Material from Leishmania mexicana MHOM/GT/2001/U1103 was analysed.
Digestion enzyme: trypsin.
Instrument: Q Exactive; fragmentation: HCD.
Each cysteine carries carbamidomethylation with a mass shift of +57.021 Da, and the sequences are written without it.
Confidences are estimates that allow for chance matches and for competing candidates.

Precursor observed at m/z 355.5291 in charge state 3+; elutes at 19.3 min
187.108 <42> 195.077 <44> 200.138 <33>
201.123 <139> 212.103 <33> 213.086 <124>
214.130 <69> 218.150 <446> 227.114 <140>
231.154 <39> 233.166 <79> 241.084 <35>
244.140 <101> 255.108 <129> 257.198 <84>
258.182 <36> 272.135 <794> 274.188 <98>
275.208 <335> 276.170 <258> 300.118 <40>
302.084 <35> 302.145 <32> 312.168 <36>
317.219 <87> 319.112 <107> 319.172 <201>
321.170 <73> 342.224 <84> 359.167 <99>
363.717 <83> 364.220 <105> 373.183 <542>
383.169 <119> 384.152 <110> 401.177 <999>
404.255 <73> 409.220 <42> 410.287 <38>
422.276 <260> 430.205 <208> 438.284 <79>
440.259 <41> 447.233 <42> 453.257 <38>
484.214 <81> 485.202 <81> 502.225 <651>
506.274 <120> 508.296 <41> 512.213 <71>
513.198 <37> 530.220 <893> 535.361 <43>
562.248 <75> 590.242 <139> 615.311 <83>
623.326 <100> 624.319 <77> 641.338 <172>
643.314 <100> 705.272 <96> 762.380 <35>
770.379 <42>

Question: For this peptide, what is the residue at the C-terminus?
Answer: That is lysine (K).

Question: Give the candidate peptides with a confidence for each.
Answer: {"RDEELFKK": "99%"}

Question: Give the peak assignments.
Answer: a2 = 244.140; b2-17 = 255.108; y2-18 = 257.198; y2-17 = 258.182; b2 = 272.135; y2 = 275.208; int. FK = 276.170; a3 = 373.183; b3-18 = 383.169; b3-17 = 384.152; b3 = 401.177; y3 = 422.276; a4 = 502.225; b4-18 = 512.213; b4-17 = 513.198; b4 = 530.220; y4 = 535.361